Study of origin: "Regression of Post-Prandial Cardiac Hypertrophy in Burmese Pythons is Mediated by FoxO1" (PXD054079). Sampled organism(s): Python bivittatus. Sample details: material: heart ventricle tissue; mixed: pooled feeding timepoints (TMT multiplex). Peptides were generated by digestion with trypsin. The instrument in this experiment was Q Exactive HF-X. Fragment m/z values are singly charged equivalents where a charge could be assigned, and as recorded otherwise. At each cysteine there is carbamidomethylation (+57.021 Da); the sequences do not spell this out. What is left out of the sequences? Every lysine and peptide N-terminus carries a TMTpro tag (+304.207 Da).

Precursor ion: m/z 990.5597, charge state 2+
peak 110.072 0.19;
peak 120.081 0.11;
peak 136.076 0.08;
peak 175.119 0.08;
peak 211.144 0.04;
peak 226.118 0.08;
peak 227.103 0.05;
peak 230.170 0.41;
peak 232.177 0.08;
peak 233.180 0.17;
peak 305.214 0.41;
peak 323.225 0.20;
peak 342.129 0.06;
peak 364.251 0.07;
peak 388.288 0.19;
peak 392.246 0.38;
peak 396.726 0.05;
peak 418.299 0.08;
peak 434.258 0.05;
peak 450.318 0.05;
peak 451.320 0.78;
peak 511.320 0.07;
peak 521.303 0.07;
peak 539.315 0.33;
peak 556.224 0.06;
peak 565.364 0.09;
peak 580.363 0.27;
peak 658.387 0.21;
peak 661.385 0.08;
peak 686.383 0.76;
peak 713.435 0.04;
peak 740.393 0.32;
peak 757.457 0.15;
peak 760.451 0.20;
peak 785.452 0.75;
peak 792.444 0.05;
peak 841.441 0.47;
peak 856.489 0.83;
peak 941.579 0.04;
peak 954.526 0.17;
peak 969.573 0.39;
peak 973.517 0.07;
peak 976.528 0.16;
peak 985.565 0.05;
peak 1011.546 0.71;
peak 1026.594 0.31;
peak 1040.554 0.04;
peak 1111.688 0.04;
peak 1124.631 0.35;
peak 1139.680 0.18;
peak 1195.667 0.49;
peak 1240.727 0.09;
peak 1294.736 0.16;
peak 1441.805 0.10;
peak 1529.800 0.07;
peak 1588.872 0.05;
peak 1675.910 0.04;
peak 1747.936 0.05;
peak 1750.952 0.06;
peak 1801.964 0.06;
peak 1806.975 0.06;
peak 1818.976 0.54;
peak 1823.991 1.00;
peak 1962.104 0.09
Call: SFFVALGLTCEK (near certain)
Modified residues: only the fixed ones
Calculated mass: 1979.1047 Da
Precursor mass error: +0.1 ppm
Intensity explained: 66%
Bond coverage: 11 of 11
From protein: Leucine-rich PPR motif-containing protein, mitochondrial (LRPPRC, A0A9F2NB06)
Protein positions: 357-368
Species: Python bivittatus
Residues the ladder does not order: none
Peak labels: 856.49 b5; 451.32 y1; 686.38 b3; 785.45 b4; 1011.55 y6; 1195.67 y8; 841.44 y4; 305.21 tag ion; 969.57 b6; 392.25 b1; 1124.63 y7; 539.32 b2; 740.39 y3; 1026.59 b7; 580.36 y2; 658.39 a3; 1139.68 b8; 954.53 y5; 1294.74 y9; 757.46 a4; 120.08 imm(F); 1441.81 y10; 1240.73 b9; 1529.80 b11; 511.32 a2; 521.30 b2-H2O; 364.25 a1; 1588.87 y11; 941.58 a6; 1111.69 a8